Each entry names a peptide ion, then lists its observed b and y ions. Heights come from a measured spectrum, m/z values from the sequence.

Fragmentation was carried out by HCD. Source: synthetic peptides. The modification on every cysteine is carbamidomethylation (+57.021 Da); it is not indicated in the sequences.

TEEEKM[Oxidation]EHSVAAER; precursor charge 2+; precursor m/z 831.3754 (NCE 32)
175.119 (44.8) <y1>
231.098 (77.1) <b2>
360.140 (36.9) <b3>
375.199 (35.9) <y3>
446.236 (48.7) <y4>
489.183 (56.2) <b4>
545.304 (32.4) <y5>
587.288 (36.3) <y10++>
632.336 (88.9) <y6>
651.809 (41.9) <y11++>
769.395 (87.5) <y7>
898.438 (100.0) <y8>
1045.473 (84.6) <y9>

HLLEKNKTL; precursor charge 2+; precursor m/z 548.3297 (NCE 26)
233.150 (14.8) <y2>
251.150 (78.0) <b2>
364.234 (12.1) <b3>
432.259 (84.7) <b7++>
479.800 (13.2) <y8++>
482.782 (88.3) <b8++>
493.277 (6.6) <b4>
603.382 (7.9) <y5>
732.425 (10.6) <y6>
845.509 (100.0) <y7>
863.510 (11.9) <b7>
958.593 (22.9) <y8>

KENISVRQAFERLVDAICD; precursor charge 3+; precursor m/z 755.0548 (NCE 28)
134.045 (7.1) <y1>
258.145 (1.8) <b2>
294.075 (91.8) <y2>
372.188 (1.2) <b3>
407.159 (3.5) <y3>
414.240 (1.2) <b7++>
478.197 (2.2) <y4>
485.272 (1.3) <b4>
513.788 (1.2) <b9++>
587.322 (0.7) <b10++>
593.224 (0.6) <y5>
651.844 (1.0) <b11++>
729.894 (1.4) <b12++>
786.436 (0.9) <b13++>
796.896 (0.8) <y13++>
835.970 (4.1) <b14++>
846.430 (0.7) <y14++>
889.946 (7.0) <y15++>
893.484 (21.1) <b15++>
929.003 (30.8) <b16++>
946.488 (3.0) <y16++>
985.545 (100.0) <b17++>
1003.510 (15.8) <y17++>
1065.560 (3.3) <b18++>
1068.031 (20.6) <y18++>

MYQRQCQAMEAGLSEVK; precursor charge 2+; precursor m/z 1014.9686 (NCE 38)
147.113 (88.2) <y1>
246.181 (100.0) <y2>
295.111 (11.1) <b2>
375.224 (8.5) <y3>
462.256 (47.9) <y4>
533.732 (71.9) <b8++>
579.271 (34.5) <b4>
599.252 (14.1) <b9++>
632.361 (13.6) <y6>
663.773 (9.7) <b10++>
703.398 (13.0) <y7>
995.419 (34.8) <b7>
1066.456 (42.0) <b8>
1197.496 (39.0) <b9>
1326.539 (45.0) <b10>
1454.597 (14.3) <b12>

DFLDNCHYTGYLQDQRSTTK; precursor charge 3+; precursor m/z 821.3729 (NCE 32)
147.113 (19.6) <y1>
248.160 (14.0) <y2>
263.103 (100.0) <b2>
349.208 (3.9) <y3>
360.704 (33.9) <y6++>
376.187 (12.8) <b3>
418.217 (5.0) <y7++>
436.240 (7.4) <y4>
482.246 (10.2) <y8++>
491.214 (7.1) <b4>
538.788 (12.4) <y9++>
592.341 (8.5) <y5>
605.257 (3.8) <b5>
612.243 (4.1) <b10++>
620.320 (5.2) <y10++>
648.831 (9.3) <y11++>
693.775 (1.3) <b11++>
699.355 (16.7) <y12++>
720.400 (42.8) <y6>
765.287 (5.8) <b6>
780.886 (22.7) <y13++>
835.427 (30.5) <y7>
849.416 (34.8) <y14++>
902.346 (5.5) <b7>
929.431 (18.3) <y15++>
963.485 (32.5) <y8>
986.453 (26.5) <y16++>
1013.939 (3.1) <b16++>
1043.966 (45.6) <y17++>
1065.409 (6.6) <b8>
1076.569 (15.0) <y9>
1100.508 (27.1) <y18++>
1107.979 (1.6) <b18++>
1158.503 (2.3) <b19++>
1166.457 (3.1) <b9>
1223.479 (8.3) <b10>
1239.633 (3.7) <y10>
1296.654 (11.4) <y11>
1386.542 (9.1) <b11>
1397.702 (13.2) <y12>
1499.626 (1.9) <b12>
1560.765 (6.1) <y13>
1742.712 (1.5) <b14>

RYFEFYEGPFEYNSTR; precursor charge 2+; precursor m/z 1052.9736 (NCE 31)
175.119 (36.5) <y1>
276.167 (5.9) <y2>
320.172 (3.7) <b2>
363.199 (5.5) <y3>
467.240 (3.3) <b3>
596.283 (42.9) <b4>
640.305 (48.5) <y5>
733.325 (3.7) <b11++>
743.351 (16.0) <b5>
769.348 (3.6) <y6>
906.414 (20.0) <b6>
1013.469 (15.0) <y8>
1035.457 (100.0) <b7>
1070.490 (98.4) <y9>
1092.479 (30.6) <b8>
1199.533 (13.6) <y10>
1336.600 (5.9) <b10>
1362.596 (15.6) <y11>
1465.642 (31.8) <b11>
1509.664 (19.3) <y12>
1948.839 (4.3) <y15>

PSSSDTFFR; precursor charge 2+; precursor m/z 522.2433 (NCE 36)
175.119 (13.1) <y1>
185.092 (15.4) <b2>
272.124 (1.6) <b3>
322.187 (3.7) <y2>
359.156 (0.2) <b4>
469.256 (5.2) <y3>
474.183 (1.6) <b5>
570.303 (42.7) <y4>
575.231 (0.2) <b6>
685.330 (9.9) <y5>
722.299 (0.2) <b7>
772.362 (16.7) <y6>
859.394 (57.3) <y7>
869.368 (0.9) <b8>
946.427 (100.0) <y8>

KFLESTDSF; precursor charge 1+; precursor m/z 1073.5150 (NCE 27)
253.118 (10.4) <y2>
389.255 (20.3) <b3>
518.297 (49.5) <b4>
605.329 (29.6) <b5>
685.268 (12.9) <y6>
706.377 (25.5) <b6>
798.352 (17.6) <y7>
821.404 (100.0) <b7>
908.436 (51.2) <b8>
945.420 (10.9) <y8>

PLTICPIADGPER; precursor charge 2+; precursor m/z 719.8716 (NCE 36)
175.119 (12.1) <y1>
211.144 (34.0) <b2>
312.192 (41.3) <b3>
401.214 (2.7) <y3>
425.276 (3.5) <b4>
427.722 (3.1) <y8++>
458.236 (100.0) <y4>
507.737 (3.6) <y9++>
573.263 (5.7) <y5>
585.307 (1.4) <b5>
644.300 (9.6) <y6>
757.384 (4.3) <y7>
854.437 (64.7) <y8>
1014.467 (50.5) <y9>
1127.551 (18.9) <y10>
1228.599 (30.2) <y11>
1341.683 (4.5) <y12>

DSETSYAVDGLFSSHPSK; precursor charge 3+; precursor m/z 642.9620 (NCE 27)
203.066 (28.4) <b2>
234.145 (16.2) <y2>
331.198 (55.6) <y3>
537.764 (18.7) <y10++>
587.299 (19.1) <y11++>
622.817 (67.4) <y12++>
704.349 (100.0) <y13++>
747.865 (51.4) <y14++>
789.389 (55.0) <y7>
798.389 (73.5) <y15++>
862.910 (19.7) <y16++>
959.495 (50.7) <y9>
1074.521 (91.2) <y10>
1173.590 (39.5) <y11>
1244.627 (20.0) <y12>

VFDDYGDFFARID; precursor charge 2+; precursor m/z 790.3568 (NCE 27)
134.045 (0.8) <y1>
247.144 (50.0) <b2>
362.171 (19.1) <b3>
403.230 (22.3) <y3>
474.267 (27.2) <y4>
477.198 (25.7) <b4>
552.261 (2.3) <y9++>
621.336 (33.8) <y5>
640.261 (5.8) <b5>
667.288 (9.7) <y11++>
667.296 (9.7) <b11++>
697.283 (2.8) <b6>
723.838 (0.9) <b12++>
740.823 (9.0) <y12++>
768.404 (37.6) <y6>
812.310 (4.0) <b7>
883.431 (21.1) <y7>
940.452 (100.0) <y8>
959.378 (3.8) <b8>
1103.516 (44.1) <y9>
1106.447 (1.5) <b9>
1218.543 (28.1) <y10>
1333.570 (95.1) <y11>
1333.585 (95.1) <b11>
1480.638 (9.6) <y12>

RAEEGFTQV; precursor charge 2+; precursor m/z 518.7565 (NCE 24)
118.086 (12.6) <y1>
246.145 (23.3) <y2>
272.130 (0.3) <b5++>
345.664 (6.0) <b6++>
347.193 (13.5) <y3>
357.188 (4.0) <b3>
396.188 (35.4) <b7++>
460.217 (9.5) <b8++>
486.231 (7.5) <b4>
494.261 (0.8) <y4>
543.252 (17.7) <b5>
551.282 (0.5) <y5>
680.325 (0.7) <y6>
690.321 (100.0) <b6>
791.368 (58.3) <b7>
919.427 (36.2) <b8>

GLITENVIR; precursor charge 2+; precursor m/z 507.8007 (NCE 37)
171.113 (15.5) <b2>
175.119 (16.9) <y1>
284.197 (2.8) <b3>
288.203 (6.1) <y2>
385.245 (1.2) <b4>
387.271 (3.7) <y3>
501.314 (23.9) <y4>
630.357 (31.1) <y5>
731.405 (100.0) <y6>
844.489 (30.4) <y7>